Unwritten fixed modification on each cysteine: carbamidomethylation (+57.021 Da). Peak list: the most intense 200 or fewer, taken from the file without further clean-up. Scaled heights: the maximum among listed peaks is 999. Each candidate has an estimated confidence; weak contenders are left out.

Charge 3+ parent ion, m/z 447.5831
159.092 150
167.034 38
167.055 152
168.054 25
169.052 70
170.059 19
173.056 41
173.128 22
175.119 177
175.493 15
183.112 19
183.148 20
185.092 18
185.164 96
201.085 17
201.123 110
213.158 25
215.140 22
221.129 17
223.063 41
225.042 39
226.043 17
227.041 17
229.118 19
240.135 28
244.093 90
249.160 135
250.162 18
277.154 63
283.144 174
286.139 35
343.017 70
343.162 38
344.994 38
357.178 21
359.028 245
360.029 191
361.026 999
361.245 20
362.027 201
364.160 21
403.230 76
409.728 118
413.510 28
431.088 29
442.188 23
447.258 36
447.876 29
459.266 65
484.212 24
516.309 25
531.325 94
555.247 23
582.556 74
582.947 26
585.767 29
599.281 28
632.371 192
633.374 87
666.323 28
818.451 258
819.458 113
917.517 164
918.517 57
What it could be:
1. FYIVWTKLDR, 99%
PTMs: none | Chemical formula: C66H97N15O15 | Monoisotopic mass: 1339.7289 Da | Mass error: -1.0 ppm | Explained intensity: 33% | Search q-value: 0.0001 | Observed mass: 1339.727 Da
Matched peaks: 159.09 (W immonium); 175.12 (y1); 283.14 (a2); 403.23 (y3); 409.73 (y6^2); 459.27 (y7^2); 531.33 (y4); 632.37 (y5); 633.37 (y5+i); 818.45 (y6); 819.46 (y6+i); 917.52 (y7); 918.52 (y7+i)

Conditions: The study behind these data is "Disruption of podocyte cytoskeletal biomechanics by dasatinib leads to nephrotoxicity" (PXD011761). The sample was obtained from Mus musculus. Proteins were proteolysed with trypsin. The instrument was Q Exactive.